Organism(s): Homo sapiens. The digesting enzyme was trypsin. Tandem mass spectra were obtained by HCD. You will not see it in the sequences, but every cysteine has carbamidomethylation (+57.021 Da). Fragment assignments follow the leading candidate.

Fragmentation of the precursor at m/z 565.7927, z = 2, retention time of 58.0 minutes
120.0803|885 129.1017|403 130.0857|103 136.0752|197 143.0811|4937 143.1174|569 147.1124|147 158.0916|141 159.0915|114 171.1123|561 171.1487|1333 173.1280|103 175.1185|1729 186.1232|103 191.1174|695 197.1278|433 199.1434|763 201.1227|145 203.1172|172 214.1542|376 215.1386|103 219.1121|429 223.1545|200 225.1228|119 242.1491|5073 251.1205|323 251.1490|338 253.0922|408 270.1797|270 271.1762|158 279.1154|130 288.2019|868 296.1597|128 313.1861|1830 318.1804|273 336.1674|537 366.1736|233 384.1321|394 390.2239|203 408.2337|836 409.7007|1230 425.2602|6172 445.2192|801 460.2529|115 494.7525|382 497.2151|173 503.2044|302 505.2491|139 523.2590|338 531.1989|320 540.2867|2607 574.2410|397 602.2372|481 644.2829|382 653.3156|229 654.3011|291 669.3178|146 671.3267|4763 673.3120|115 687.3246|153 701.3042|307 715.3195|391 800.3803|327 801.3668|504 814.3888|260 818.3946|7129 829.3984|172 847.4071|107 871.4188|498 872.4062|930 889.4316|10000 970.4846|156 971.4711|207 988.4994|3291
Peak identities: 175.1185 -> y1, 288.2019 -> y2, 425.2602 -> y3, 540.2867 -> y4, 671.3267 -> y5, 336.1674 -> y5^2, 818.3946 -> y6, 409.7007 -> y6^2, 889.4316 -> y7, 445.2192 -> y7^2, 988.4994 -> y8, 494.7525 -> y8^2, 143.0811 -> b1, 242.1491 -> b2, 313.1861 -> b3, 460.2529 -> b4, 158.0916 -> y1-NH3, 271.1762 -> y2-NH3, 408.2337 -> y3-NH3, 523.2590 -> y4-NH3, 653.3156 -> y5-H2O, 654.3011 -> y5-NH3, 800.3803 -> y6-H2O, 801.3668 -> y6-NH3, 871.4188 -> y7-H2O, 872.4062 -> y7-NH3, 970.4846 -> y8-H2O, 971.4711 -> y8-NH3, 214.1542 -> a2, 143.1174 -> internal VA-CO, 171.1123 -> internal VA, 191.1174 -> internal AF-CO, 219.1121 -> internal AF, 223.1545 -> internal HI-CO, 251.1205 -> internal FM-CO, 251.1490 -> internal HI, 253.0922 -> internal DH, 279.1154 -> internal FM, 318.1804 -> internal VAF, 366.1736 -> internal DHI, 384.1321 -> internal MDH, 497.2151 -> internal MDHI, 531.1989 -> internal FMDH, 120.0803 -> imm F
Ranked matches:
1. [Carbamyl]-VVAFMDHIR - almost certain, 99%
Mods: carbamylation on the N-terminus
Theoretical neutral mass: 1129.5702 Da
Bonds covered: 8 of 8
Neutral mass: 1129.571 Da
Stretches of unproven order: none